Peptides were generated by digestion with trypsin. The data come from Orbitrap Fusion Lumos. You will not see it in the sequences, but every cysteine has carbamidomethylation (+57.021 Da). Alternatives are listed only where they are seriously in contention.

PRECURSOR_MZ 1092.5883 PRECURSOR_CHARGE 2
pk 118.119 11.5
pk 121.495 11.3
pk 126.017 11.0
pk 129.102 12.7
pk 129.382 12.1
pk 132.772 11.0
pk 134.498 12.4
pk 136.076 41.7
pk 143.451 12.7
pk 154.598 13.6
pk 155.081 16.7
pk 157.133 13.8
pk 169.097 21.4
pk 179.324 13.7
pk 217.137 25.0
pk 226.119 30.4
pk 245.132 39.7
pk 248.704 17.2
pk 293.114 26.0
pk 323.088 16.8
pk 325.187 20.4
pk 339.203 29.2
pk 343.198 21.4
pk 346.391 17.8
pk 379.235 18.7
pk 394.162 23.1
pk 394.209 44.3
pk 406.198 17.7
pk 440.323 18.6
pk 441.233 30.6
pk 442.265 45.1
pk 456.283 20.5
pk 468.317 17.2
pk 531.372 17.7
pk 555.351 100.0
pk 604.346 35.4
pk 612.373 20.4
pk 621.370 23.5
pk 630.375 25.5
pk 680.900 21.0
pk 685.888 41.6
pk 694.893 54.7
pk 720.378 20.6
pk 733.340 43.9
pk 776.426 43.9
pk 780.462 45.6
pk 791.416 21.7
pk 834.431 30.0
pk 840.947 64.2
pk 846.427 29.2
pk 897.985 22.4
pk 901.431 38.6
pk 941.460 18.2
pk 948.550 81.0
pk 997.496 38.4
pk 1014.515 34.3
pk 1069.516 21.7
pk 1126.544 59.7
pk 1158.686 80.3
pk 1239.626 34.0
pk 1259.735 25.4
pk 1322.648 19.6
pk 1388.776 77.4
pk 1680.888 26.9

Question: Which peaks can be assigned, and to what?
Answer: 555.351 [b5], 948.550 [b10], 1158.686 [b12], 1388.776 [b14], 840.947 [b16 2+], 694.893 [b14 2+], 780.462 [b8], 442.265 [b4], 733.340 [internal-PITEYE], 776.426 [b15 2+], 136.076 [imm(Y)], 685.888 [b14-H2O 2+], 245.132 [internal-LM], 441.233 [internal-PITE], 226.119 [b2-H2O], 339.203 [internal-IGPA], 1680.888 [b16], 293.114 [internal-EY], 630.375 [b13 2+], 1259.735 [b13], 217.137 [internal-LM-CO], 621.370 [b13-H2O 2+], 394.162 [internal-TEY], 343.198 [b3], 169.097 [internal-PA], 612.373 [b6], 325.187 [b3-H2O], 379.235 [internal-PAPI], 440.323 [internal-KVVI], 406.198 [internal-YEL], 155.081 [internal-GP]

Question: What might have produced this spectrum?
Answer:
* DKVVIGPAPAPITEYELMIAG, 99%

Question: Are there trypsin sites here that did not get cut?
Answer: Uncut after K2; total 1.

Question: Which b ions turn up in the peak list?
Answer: b3, b4, b5, b6, b8, b10, b12, b13, b14, b15 and b16.

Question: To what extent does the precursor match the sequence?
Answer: Compared with the calculated m/z (1092.5847), the error amounts to +3.3 ppm.

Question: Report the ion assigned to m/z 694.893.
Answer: What appears at m/z 694.893 is b14 2+, namely the first 14 residues (DKVVIGPAPAPITE), charge 2+.